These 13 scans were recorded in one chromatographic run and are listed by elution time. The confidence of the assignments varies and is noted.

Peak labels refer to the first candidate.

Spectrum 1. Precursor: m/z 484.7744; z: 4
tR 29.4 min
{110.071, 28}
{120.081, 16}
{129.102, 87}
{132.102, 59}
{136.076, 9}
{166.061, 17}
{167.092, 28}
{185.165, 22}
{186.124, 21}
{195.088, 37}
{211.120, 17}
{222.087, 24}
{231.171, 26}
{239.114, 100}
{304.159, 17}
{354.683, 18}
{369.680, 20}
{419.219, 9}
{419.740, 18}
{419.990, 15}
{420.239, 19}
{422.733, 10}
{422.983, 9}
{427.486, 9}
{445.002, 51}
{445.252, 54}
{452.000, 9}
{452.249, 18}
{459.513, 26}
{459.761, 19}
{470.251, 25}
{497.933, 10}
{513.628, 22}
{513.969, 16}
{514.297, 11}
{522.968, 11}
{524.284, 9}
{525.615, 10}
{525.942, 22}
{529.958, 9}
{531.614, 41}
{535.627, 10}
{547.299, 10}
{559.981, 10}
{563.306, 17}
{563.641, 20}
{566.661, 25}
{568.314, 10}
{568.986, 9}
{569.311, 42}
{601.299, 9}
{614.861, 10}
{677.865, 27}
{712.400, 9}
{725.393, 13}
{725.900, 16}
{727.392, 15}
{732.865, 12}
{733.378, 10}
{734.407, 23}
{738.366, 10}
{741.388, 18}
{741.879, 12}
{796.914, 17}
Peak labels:
| m/z | ion |
|---|---|
| 110.071 | immonium H |
| 120.081 | immonium F |
| 132.102 | y(1) |
| 211.120 | a(2) |
| 231.171 | y(2) |
| 239.114 | b(2) |
| 354.683 | b(6)++ |
| 459.513 | y(17)++++ |
| 459.761 | y(17)++++ iso1 |
| 470.251 | internal HGKF |
| 531.614 | b(15)+++ |
| 547.299 | b(10)++ |
| 566.661 | y(16)+++ |
| 569.311 | b(16)+++ |
| 614.861 | y(12)++ |
| 732.865 | b(14)++ |
| 796.914 | b(15)++ |
Candidates, best first:
- THGKFHGTVKAENGKLVI, 0.90
Precursor error: -0.3 ppm | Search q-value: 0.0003 | Protein match: Glyceraldehyde-3-phosphate dehydrogenase (GAPDH, P04406)

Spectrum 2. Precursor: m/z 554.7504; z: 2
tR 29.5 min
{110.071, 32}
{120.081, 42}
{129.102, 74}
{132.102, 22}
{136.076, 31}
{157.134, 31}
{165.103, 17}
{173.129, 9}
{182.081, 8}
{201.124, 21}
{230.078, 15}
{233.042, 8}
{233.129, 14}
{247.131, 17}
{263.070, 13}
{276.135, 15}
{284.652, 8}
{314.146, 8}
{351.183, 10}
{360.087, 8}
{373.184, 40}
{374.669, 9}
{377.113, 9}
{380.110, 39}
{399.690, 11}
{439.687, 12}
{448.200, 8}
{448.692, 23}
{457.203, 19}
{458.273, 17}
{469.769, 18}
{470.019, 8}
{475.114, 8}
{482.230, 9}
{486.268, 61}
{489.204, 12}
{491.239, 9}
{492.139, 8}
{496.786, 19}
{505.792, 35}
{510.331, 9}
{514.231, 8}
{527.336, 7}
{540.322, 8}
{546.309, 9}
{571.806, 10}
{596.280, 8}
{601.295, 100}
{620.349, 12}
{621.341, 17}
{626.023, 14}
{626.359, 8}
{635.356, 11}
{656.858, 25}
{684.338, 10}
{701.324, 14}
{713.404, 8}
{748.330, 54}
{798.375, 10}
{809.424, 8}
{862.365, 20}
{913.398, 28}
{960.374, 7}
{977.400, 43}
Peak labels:
| m/z | ion |
|---|---|
| 132.102 | y(1) |
| 247.131 | y(2) |
| 373.184 | b(3) |
| 374.669 | b(6)++ |
| 377.113 | internal DM(ox)N |
| 458.273 | a(4) |
| 486.268 | b(4) |
| 489.204 | b(8)++ |
| 492.139 | internal DM(ox)ND |
| 601.295 | b(5) |
| 748.330 | b(6) |
| 798.375 | b(7)-CH4SO |
| 913.398 | b(8)-CH4SO |
| 960.374 | b(8)-NH3 |
| 977.400 | b(8) |
Candidates, best first:
- RSEIDM(ox)NDI, 0.99
Precursor error: -0.4 ppm | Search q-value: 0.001 | Protein match: Annexin A1 (ANXA1, P04083)

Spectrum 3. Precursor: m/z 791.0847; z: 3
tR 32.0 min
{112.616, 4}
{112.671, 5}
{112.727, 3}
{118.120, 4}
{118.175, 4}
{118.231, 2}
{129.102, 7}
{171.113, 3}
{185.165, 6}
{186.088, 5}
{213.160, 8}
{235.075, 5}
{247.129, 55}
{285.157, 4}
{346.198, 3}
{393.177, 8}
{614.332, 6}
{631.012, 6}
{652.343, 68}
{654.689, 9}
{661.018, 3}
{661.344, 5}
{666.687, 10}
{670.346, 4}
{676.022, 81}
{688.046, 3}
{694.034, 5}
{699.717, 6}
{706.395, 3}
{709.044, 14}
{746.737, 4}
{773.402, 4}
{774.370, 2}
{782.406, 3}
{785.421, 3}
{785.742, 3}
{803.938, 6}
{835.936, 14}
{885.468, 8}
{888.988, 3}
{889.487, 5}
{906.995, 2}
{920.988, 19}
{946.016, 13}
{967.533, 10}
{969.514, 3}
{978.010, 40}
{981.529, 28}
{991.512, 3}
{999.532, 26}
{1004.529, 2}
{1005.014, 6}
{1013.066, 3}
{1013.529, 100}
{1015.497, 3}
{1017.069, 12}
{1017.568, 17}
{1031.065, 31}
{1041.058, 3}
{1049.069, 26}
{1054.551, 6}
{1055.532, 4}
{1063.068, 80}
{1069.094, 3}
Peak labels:
| m/z | ion |
|---|---|
| 171.113 | internal VA |
| 185.165 | internal VL-CO |
| 186.088 | internal AN |
| 213.160 | internal VL |
| 235.075 | b(2) |
| 247.129 | y(2) |
| 285.157 | internal VAN |
| 346.198 | y(3) |
| 706.395 | b(12)++ |
| 835.936 | b(15)++ |
| 885.468 | b(16)++ |
| 920.988 | b(17)++ |
| 978.010 | b(18)++ |
| 1004.529 | b(19)-H2O++ |
| 1005.014 | b(19)-NH3++ |
| 1013.529 | b(19)++ |
| 1054.551 | b(20)-NH3++ |
| 1063.068 | b(20)++ |
| 1069.094 | y(20)++ |
Candidates, best first:
- SM(ox)IKKPRPTRAEGSDVANAVLD, 0.90
Precursor error: -0.1 ppm | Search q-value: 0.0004 | Protein match: Pyruvate kinase PKM (PKM, P14618)

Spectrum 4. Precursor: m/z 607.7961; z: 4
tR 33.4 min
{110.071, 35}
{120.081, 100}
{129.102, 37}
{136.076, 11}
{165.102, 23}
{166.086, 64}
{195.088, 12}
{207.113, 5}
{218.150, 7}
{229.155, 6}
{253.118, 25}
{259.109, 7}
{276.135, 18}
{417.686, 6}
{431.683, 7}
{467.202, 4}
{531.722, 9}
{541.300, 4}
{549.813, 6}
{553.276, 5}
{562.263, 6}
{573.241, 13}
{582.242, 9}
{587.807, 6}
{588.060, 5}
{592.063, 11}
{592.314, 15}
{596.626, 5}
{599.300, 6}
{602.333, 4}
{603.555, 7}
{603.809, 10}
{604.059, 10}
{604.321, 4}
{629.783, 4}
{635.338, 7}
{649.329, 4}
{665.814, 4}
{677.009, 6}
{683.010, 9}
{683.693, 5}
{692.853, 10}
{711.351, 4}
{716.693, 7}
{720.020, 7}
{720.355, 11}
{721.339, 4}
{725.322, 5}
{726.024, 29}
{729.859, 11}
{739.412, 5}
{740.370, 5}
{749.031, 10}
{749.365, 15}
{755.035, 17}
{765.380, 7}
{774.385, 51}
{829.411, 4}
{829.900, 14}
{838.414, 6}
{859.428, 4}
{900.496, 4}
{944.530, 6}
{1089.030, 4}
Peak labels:
| m/z | ion |
|---|---|
| 110.071 | immonium H |
| 120.081 | immonium F |
| 136.076 | immonium Y |
| 166.086 | y(1) |
| 195.088 | b(2) |
| 253.118 | y(2) |
| 431.683 | b(7)++ |
| 467.202 | b(8)++ |
| 531.722 | b(9)++ |
| 573.241 | b(10)-H2O++ |
| 582.242 | b(10)++ |
| 629.783 | b(11)-H2O++ |
| 649.329 | b(17)+++ |
| 683.010 | b(18)+++ |
| 726.024 | b(19)+++ |
| 755.035 | b(20)+++ |
Candidates, best first:
- HGTHEYHAETIKNVRTATESF, 0.90
Precursor error: -0.6 ppm | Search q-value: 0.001 | Protein match: Pyruvate kinase PKM (PKM, P14618)

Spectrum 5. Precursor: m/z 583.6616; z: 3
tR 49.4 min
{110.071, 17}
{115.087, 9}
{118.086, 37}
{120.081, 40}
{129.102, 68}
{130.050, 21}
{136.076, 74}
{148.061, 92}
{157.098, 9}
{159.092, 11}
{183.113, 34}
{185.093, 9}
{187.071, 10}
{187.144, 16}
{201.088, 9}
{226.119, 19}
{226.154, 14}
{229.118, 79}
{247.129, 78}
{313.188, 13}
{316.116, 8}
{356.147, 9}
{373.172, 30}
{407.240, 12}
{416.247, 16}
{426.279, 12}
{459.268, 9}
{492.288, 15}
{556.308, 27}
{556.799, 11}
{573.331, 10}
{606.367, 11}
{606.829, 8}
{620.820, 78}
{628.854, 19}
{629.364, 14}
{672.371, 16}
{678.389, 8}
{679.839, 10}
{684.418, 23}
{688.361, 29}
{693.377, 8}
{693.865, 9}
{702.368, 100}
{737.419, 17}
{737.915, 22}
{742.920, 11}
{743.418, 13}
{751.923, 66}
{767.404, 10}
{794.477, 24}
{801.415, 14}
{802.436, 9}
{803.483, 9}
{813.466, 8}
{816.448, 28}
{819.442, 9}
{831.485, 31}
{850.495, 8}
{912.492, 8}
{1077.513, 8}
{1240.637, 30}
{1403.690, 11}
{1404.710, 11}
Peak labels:
| m/z | ion |
|---|---|
| 118.086 | y(1) |
| 120.081 | immonium F |
| 229.118 | y(2)-H2O |
| 247.129 | y(2) |
| 407.240 | b(7)-H2O++ |
| 416.247 | b(7)++ |
| 628.854 | b(11)++ |
| 672.371 | internal PKAEFV |
| 684.418 | b(6) |
| 742.920 | b(13)-H2O++ |
| 743.418 | b(13)-NH3++ |
| 751.923 | b(13)++ |
| 813.466 | b(7)-H2O |
| 816.448 | b(14)++ |
| 831.485 | b(7) |
Candidates, best first:
- ARLSQKFPKAEFVEV, 0.90
Precursor error: +0.5 ppm | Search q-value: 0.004 | Protein match: Albumin (ALB, P02769)

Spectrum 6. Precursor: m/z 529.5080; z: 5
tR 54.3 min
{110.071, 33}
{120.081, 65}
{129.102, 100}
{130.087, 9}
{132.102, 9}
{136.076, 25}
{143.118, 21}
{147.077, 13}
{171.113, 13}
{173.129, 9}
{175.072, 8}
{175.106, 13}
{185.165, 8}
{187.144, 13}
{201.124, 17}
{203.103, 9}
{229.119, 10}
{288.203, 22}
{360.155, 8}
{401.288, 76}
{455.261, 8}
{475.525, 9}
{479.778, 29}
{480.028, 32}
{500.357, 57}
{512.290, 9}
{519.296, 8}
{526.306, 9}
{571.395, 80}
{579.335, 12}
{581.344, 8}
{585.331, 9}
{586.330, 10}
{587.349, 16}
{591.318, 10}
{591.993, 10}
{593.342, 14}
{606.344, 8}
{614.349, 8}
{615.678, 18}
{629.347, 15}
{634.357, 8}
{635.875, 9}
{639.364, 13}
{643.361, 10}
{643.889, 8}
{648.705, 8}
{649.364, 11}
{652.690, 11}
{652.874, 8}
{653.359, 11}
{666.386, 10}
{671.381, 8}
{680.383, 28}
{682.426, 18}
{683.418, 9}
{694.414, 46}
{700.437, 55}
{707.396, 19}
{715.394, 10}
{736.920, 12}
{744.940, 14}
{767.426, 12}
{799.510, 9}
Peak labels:
| m/z | ion |
|---|---|
| 110.071 | immonium H |
| 120.081 | immonium F |
| 132.102 | y(1) |
| 143.118 | internal AV-CO |
| 147.077 | a(2) |
| 171.113 | internal AV |
| 175.072 | b(2) |
| 201.124 | internal VE-CO |
| 229.119 | internal VE |
| 288.203 | y(2) |
| 401.288 | y(3) |
| 500.357 | y(4) |
| 571.395 | y(5) |
| 591.993 | b(15)+++ |
| 615.678 | b(16)+++ |
| 648.705 | b(17)+++ |
| 682.426 | y(6)-H2O |
| 683.418 | y(6)-NH3 |
| 700.437 | y(6) |
| 715.394 | b(19)+++ |
| 799.510 | y(7) |
Candidates, best first:
- SSKLLTHHKDHFTKLAVEAVLRL, 0.90
Precursor error: +0.6 ppm | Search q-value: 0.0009 | Protein match: T-complex protein 1 subunit beta (CCT2, P78371)

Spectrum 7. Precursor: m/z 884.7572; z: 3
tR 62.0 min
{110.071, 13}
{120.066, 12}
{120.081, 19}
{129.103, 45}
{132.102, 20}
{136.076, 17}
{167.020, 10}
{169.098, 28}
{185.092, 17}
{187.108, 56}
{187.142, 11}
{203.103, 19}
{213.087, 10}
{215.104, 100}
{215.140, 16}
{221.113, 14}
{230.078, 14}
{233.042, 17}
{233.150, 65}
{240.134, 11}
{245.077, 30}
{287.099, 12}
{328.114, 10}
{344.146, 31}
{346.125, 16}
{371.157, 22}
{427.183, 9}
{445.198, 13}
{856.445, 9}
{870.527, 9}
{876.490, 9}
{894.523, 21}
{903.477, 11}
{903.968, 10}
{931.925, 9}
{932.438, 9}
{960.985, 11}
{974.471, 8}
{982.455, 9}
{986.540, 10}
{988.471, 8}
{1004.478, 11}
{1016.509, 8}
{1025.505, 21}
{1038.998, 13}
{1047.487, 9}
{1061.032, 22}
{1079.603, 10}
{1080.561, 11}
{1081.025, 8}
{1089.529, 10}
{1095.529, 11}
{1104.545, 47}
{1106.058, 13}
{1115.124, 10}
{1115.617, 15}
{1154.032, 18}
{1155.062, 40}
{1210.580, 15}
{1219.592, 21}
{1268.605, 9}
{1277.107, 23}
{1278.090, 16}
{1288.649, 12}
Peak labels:
| m/z | ion |
|---|---|
| 120.081 | immonium F |
| 132.102 | y(1) |
| 187.108 | a(2) |
| 215.104 | b(2) |
| 215.140 | y(2)-H2O |
| 233.150 | y(2) |
| 245.077 | internal DE |
| 287.099 | internal DGN |
| 328.114 | internal DET-H2O |
| 344.146 | b(3) |
| 346.125 | internal DET |
| 427.183 | b(4)-H2O |
| 445.198 | b(4) |
| 856.445 | y(8)-H2O |
| 903.477 | y(16)++ |
| 960.985 | y(17)++ |
| 1016.509 | y(18)-H2O++ |
| 1025.505 | y(18)++ |
| 1061.032 | y(19)++ |
| 1095.529 | y(20)-H2O++ |
| 1104.545 | y(20)++ |
| 1154.032 | b(21)++ |
| 1155.062 | y(21)++ |
| 1210.580 | b(22)++ |
| 1219.592 | y(22)++ |
| 1268.605 | y(23)-NH3++ |
| 1277.107 | y(23)++ |
Candidates, best first:
- VDETSAEDEGVSQRKFLDGNELTL, 0.90
Precursor error: -2.4 ppm | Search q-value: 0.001 | Protein match: Chloride intracellular channel protein 1 (CLIC1, O00299)

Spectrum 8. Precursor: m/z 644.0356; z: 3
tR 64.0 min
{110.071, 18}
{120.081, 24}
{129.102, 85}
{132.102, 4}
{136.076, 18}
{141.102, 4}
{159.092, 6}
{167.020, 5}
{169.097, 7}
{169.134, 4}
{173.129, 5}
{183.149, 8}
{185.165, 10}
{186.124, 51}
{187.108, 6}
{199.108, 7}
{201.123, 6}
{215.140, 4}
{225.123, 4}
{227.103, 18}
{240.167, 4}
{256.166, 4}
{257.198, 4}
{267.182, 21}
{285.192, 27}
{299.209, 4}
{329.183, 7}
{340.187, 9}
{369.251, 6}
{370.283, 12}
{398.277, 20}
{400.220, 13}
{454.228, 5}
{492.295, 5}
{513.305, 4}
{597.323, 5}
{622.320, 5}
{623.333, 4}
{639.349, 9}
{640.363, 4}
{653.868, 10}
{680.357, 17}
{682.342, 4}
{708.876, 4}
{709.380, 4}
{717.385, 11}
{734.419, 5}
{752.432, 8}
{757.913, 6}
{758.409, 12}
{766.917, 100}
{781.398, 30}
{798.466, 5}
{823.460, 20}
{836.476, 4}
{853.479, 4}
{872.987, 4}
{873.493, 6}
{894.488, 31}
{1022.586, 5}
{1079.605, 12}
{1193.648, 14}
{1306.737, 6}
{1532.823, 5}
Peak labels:
| m/z | ion |
|---|---|
| 120.081 | immonium F |
| 169.097 | b(2)-NH3 |
| 186.124 | b(2) |
| 199.108 | internal PE-CO |
| 215.140 | internal LT |
| 227.103 | internal PE |
| 257.198 | a(3) |
| 267.182 | b(3)-H2O |
| 285.192 | b(3) |
| 299.209 | internal GKL |
| 340.187 | internal IPE |
| 370.283 | a(4) |
| 398.277 | b(4) |
| 454.228 | internal PELN |
| 492.295 | y(4) |
| 597.323 | y(11)++ |
| 623.333 | y(5) |
| 639.349 | internal PELNGK |
| 653.868 | y(12)++ |
| 680.357 | y(6) |
| 709.380 | y(13)-H2O++ |
| 757.913 | y(14)-H2O++ |
| 758.409 | y(14)-NH3++ |
| 766.917 | y(14)++ |
| 781.398 | y(7) |
| 823.460 | y(15)++ |
| 872.987 | y(16)++ |
| 873.493 | y(16)++ iso1 |
| 894.488 | y(8) |
| 1022.586 | y(9) |
| 1079.605 | y(10) |
| 1193.648 | y(11) |
| 1306.737 | y(12) |
| 1532.823 | y(14) |
Candidates, best first:
- GKVIPELNGKLTGMAFRV, 0.50
- GKVLPELNGKLTGMAFRV, 0.50

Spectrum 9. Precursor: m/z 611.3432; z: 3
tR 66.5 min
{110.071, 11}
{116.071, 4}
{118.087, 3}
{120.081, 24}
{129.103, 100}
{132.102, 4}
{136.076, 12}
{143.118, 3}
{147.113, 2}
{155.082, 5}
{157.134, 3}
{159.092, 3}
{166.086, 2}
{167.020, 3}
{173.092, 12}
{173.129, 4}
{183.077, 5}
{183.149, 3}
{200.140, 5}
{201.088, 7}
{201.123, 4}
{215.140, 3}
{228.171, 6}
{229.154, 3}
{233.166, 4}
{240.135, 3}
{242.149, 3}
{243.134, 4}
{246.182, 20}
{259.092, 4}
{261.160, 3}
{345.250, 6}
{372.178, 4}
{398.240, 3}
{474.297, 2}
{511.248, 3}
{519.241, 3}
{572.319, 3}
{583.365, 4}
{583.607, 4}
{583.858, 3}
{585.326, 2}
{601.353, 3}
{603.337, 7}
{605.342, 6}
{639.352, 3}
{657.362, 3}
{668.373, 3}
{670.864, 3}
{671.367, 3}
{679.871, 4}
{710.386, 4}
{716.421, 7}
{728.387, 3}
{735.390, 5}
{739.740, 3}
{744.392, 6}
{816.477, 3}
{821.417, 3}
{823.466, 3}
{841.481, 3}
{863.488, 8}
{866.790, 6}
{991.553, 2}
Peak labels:
| m/z | ion |
|---|---|
| 118.087 | y(1) |
| 120.081 | immonium F |
| 173.092 | a(2) |
| 173.129 | y(3)++ |
| 183.077 | b(2)-H2O |
| 200.140 | internal AK |
| 201.088 | b(2) |
| 215.140 | internal LE-CO |
| 228.171 | y(2)-H2O |
| 229.154 | y(2)-NH3 |
| 233.166 | internal FL-CO |
| 242.149 | internal LQ |
| 243.134 | internal LE |
| 246.182 | y(2) |
| 259.092 | internal EE |
| 261.160 | internal FL |
| 345.250 | y(3) |
| 372.178 | internal LEE |
| 474.297 | y(4) |
| 511.248 | b(5)-H2O |
| 585.326 | y(5)-H2O |
| 603.337 | y(5) |
| 605.342 | prec-H2O+++ |
| 639.352 | b(6)-H2O |
| 657.362 | b(6) |
| 670.864 | b(12)-H2O++ |
| 671.367 | b(12)-H2O++ iso1 |
| 679.871 | b(12)++ |
| 710.386 | b(7)-H2O |
| 716.421 | y(6) |
| 735.390 | b(13)-H2O++ |
| 744.392 | b(13)++ |
| 816.477 | y(14)++ |
| 823.466 | b(8)-H2O |
| 841.481 | b(8) |
| 863.488 | y(7) |
| 991.553 | y(8) |
Candidates, best first:
- EAAKEKALQFLEEVKV, 0.99
Precursor error: -0.7 ppm | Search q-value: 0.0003 | Protein match: T-complex protein 1 subunit zeta (CCT6A, P40227)

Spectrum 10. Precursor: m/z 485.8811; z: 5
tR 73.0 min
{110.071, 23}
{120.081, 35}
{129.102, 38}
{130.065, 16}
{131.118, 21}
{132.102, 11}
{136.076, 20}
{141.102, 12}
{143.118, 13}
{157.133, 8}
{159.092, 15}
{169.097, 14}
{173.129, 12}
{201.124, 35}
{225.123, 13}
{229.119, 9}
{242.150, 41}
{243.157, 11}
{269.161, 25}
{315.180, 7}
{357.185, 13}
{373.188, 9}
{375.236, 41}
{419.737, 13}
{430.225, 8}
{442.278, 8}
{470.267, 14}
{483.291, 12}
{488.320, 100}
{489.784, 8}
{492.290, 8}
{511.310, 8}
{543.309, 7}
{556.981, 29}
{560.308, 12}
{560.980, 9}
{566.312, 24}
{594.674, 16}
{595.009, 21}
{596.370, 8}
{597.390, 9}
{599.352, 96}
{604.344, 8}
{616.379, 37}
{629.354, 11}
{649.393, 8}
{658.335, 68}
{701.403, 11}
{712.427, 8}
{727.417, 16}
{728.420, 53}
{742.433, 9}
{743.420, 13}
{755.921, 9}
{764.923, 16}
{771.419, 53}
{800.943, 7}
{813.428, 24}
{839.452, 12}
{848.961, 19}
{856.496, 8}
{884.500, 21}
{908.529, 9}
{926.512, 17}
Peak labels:
| m/z | ion |
|---|---|
| 141.102 | internal PA-CO |
| 159.092 | immonium W |
| 169.097 | internal PA |
| 201.124 | y(2)-H2O |
| 229.119 | internal LD |
| 242.150 | internal LQ |
| 315.180 | internal KW |
| 375.236 | y(3) |
| 430.225 | b(4) |
| 488.320 | y(4) |
| 543.309 | b(5) |
| 566.312 | b(15)+++ |
| 599.352 | y(5)-NH3 |
| 616.379 | y(5) |
| 658.335 | b(6) |
| 743.420 | a(7) |
| 755.921 | b(13)-H2O++ |
| 764.923 | b(13)++ |
| 771.419 | b(7) |
| 848.961 | b(15)++ |
| 884.500 | b(8) |
Candidates, best first:
- GRICLDILKDKWSPALQIRTV, 0.99
Precursor error: +0.7 ppm | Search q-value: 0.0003 | Protein match: Ubiquitin-conjugating enzyme E2 N (UBE2N, P61088)

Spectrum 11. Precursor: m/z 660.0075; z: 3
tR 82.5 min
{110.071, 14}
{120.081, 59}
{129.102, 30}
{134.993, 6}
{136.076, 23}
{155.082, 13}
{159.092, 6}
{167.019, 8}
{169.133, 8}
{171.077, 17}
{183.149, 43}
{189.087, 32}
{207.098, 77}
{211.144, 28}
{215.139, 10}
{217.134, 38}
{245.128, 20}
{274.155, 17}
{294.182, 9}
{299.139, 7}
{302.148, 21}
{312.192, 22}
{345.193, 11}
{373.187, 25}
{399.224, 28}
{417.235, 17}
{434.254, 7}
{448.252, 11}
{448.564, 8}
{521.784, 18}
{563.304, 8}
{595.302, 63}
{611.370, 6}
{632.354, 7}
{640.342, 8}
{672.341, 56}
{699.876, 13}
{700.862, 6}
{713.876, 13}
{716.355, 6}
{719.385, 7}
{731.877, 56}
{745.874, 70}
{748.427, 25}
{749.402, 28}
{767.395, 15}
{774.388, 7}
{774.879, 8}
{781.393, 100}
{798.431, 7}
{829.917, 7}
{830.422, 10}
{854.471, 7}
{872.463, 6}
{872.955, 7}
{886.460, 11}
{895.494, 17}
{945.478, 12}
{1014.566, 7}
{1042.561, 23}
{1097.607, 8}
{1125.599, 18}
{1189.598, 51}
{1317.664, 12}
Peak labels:
| m/z | ion |
|---|---|
| 110.071 | immonium H |
| 120.081 | immonium F |
| 155.082 | internal PG |
| 183.149 | internal PL-CO |
| 189.087 | y(2)-H2O |
| 207.098 | y(2) |
| 211.144 | internal PL |
| 215.139 | internal LT |
| 217.134 | a(2) |
| 245.128 | b(2) |
| 294.182 | internal PLT-H2O |
| 302.148 | internal PGF |
| 312.192 | internal PLT |
| 373.187 | internal PGFA |
| 399.224 | y(4)-H2O |
| 417.235 | y(4) |
| 448.252 | b(7)++ |
| 521.784 | b(8)++ |
| 595.302 | b(9)++ |
| 611.370 | b(5) |
| 672.341 | b(11)++ |
| 745.874 | b(12)++ |
| 748.427 | b(6) |
| 781.393 | b(13)++ |
| 829.917 | b(14)++ |
| 830.422 | b(14)++ iso1 |
| 886.460 | b(15)++ |
| 895.494 | b(7) |
| 1014.566 | a(8) |
| 1042.561 | b(8) |
| 1125.599 | b(9)-CH4SO |
| 1189.598 | b(9) |
Candidates, best first:
- PFPRLHFFM(ox)PGFAPLTS, 0.99
Precursor error: +1.8 ppm | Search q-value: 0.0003

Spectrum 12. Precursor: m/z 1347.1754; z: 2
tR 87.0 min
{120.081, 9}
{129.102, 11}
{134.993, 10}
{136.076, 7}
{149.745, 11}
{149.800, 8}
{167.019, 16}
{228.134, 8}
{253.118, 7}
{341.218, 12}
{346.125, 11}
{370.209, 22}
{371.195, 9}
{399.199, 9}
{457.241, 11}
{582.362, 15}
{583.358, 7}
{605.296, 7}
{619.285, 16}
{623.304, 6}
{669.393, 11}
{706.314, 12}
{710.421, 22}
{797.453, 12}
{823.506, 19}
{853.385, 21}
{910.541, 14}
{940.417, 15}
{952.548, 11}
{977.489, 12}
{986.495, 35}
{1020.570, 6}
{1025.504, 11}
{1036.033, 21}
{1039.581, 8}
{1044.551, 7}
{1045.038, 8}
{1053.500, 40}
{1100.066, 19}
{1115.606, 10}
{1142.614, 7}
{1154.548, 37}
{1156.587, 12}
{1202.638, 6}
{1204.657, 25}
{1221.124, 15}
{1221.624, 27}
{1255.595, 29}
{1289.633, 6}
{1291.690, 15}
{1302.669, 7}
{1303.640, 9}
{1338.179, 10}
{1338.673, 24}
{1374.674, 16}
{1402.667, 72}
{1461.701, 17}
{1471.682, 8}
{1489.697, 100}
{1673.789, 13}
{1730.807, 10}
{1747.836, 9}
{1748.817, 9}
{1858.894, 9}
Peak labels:
| m/z | ion |
|---|---|
| 120.081 | immonium F |
| 136.076 | immonium Y |
| 228.134 | internal VQ |
| 253.118 | y(2) |
| 341.218 | internal LVQ |
| 370.209 | internal PSGK |
| 371.195 | internal QIE |
| 399.199 | b(3) |
| 582.362 | internal PSGKLV |
| 605.296 | y(5)-H2O |
| 619.285 | b(5) |
| 623.304 | y(5) |
| 706.314 | b(6) |
| 853.385 | b(7) |
| 940.417 | b(8) |
| 977.489 | b(18)-H2O++ |
| 986.495 | b(18)++ |
| 1020.570 | y(9) |
| 1025.504 | a(9) |
| 1036.033 | b(19)++ |
| 1053.500 | b(9) |
| 1100.066 | b(20)++ |
| 1154.548 | b(10) |
| 1156.587 | b(21)++ |
| 1204.657 | y(11) |
| 1221.124 | b(22)++ |
| 1221.624 | b(22)++ iso1 |
| 1255.595 | b(11) |
| 1291.690 | y(12) |
| 1302.669 | b(23)++ |
| 1338.179 | prec-H2O++ |
| 1338.673 | prec-NH3++ |
| 1374.674 | a(12) |
| 1402.667 | b(12) |
| 1461.701 | a(13) |
| 1471.682 | b(13)-H2O |
| 1489.697 | b(13) |
| 1673.789 | b(15) |
| 1730.807 | b(16) |
| 1858.894 | b(17) |
Candidates, best first:
- (ac)-AERGYSFSLTTFSPSGKLVQIEYA, 0.99
Precursor error: -0.8 ppm | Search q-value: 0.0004 | Protein match: Proteasome subunit alpha type-2 (PSMA2, P25787)

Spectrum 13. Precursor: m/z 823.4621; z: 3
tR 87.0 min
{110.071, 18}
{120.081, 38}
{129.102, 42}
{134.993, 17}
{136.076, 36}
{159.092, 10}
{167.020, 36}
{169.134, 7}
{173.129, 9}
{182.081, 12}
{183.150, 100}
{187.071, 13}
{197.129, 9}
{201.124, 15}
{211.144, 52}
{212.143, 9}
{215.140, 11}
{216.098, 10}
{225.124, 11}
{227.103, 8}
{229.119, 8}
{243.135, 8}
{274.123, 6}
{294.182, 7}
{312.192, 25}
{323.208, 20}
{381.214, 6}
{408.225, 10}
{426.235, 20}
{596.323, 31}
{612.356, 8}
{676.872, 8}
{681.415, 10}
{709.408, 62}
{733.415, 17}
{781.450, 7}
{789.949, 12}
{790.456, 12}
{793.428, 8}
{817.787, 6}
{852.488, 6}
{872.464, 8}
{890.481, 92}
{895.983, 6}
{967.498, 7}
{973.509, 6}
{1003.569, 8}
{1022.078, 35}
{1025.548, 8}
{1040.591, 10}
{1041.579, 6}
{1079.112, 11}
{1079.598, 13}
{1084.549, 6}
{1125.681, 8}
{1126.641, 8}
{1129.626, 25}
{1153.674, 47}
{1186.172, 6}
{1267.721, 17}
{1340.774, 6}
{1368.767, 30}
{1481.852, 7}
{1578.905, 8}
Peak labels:
| m/z | ion |
|---|---|
| 120.081 | immonium F |
| 136.076 | immonium Y |
| 182.081 | y(1) |
| 183.150 | a(2) |
| 197.129 | internal LT-H2O |
| 211.144 | b(2) |
| 215.140 | internal LT |
| 216.098 | internal TN |
| 225.124 | internal EL-H2O |
| 227.103 | internal PE |
| 243.135 | internal EL |
| 274.123 | internal GCL |
| 294.182 | b(3)-H2O |
| 312.192 | b(3) |
| 323.208 | internal PPK |
| 408.225 | b(4)-H2O |
| 426.235 | b(4) |
| 596.323 | internal PPKGCL |
| 612.356 | internal PKGCLL |
| 676.872 | b(12)++ |
| 733.415 | b(13)++ |
| 789.949 | b(14)++ |
| 790.456 | b(14)++ iso1 |
| 793.428 | y(7) |
| 817.787 | prec-NH3+++ |
| 852.488 | y(15)++ |
| 890.481 | y(8) |
| 1003.569 | y(9) |
| 1022.078 | y(18)++ |
| 1129.626 | y(20)++ |
| 1186.172 | y(21)++ |
| 1578.905 | b(14) |
Candidates, best first:
- PLTNPELFQRVGIIPPKGCLLY, 0.90
Precursor error: -0.7 ppm | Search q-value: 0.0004 | Protein match: 26S proteasome regulatory subunit 10B (PSMC6, P62333)

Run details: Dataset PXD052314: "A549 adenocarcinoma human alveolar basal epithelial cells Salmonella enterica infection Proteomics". Species in the dataset: Escherichia coli and Homo sapiens. Sample conditions: strain: A549; material: cells. Measurement was carried out with no protease digestion. The instrument in this experiment was Orbitrap Exploris 480; ions were fragmented by HCD.